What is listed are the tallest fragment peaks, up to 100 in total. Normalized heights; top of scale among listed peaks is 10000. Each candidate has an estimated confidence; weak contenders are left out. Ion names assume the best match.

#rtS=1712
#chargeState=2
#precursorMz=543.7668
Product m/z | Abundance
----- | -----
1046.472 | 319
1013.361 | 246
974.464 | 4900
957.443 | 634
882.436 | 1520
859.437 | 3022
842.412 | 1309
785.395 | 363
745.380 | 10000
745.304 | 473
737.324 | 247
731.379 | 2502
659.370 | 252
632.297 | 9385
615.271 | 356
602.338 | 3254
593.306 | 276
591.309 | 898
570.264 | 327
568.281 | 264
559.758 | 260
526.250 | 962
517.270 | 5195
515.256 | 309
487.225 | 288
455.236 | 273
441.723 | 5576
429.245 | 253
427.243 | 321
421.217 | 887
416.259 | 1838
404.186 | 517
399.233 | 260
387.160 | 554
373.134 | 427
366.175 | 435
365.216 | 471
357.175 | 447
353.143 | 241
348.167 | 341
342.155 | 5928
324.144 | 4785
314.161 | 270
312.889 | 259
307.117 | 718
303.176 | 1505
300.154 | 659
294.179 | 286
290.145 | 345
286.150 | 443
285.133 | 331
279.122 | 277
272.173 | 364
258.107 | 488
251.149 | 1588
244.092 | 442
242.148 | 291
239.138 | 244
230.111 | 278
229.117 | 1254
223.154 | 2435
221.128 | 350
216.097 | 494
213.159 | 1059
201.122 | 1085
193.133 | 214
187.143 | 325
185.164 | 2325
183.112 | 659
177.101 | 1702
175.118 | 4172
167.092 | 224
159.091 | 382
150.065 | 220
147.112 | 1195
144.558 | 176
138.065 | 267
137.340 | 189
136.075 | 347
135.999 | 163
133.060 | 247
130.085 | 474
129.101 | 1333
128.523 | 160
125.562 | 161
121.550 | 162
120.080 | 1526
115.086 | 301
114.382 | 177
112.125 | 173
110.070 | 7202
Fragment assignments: immonium H 110.070 | immonium F 120.080 | y1 175.118 | a2 177.101 | int(HI-CO) 223.154 | int(HI) 251.149 | int(FH) 285.133 | y2 290.145 | a3 314.161 | b3-H2O 324.144 | b3 342.155 | int(HID) 366.175 | y3-NH3 387.160 | y3 404.186 | a4 427.243 | y7^2 441.723 | b4 455.236 | y8^2 515.256 | y4 517.270 | b5 570.264 | y5-NH3 615.271 | y5 632.297 | y6 745.380 | y7 882.436
Best match: GFHIDLNDR (confidence 99%)
Elemental formula: C47H71N15O15; Error: -5.8 ppm; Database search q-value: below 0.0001; Protein match: Uncharacterized protein (Fjoh_0587, A5FMF0); Location: 266-274; Species: Flavobacterium johnsoniae; Order not fixed by the main ion series: none
Probably mixed in: IDQEWIQR (2+), giving b2 229.117 | y2 303.176 | b3 357.175 | y3 416.259 | y4 602.338 | y5 731.379 | y6 859.437 | y7 974.464

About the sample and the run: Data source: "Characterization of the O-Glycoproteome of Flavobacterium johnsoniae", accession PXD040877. Sampled organism(s): Flavobacterium johnsoniae UW101. The sample: strain: UW101; material: soluble fraction; extract: SDS-PAGE gel bands, trypsin digest. The digesting enzyme was trypsin. Data acquired on Orbitrap Fusion Lumos.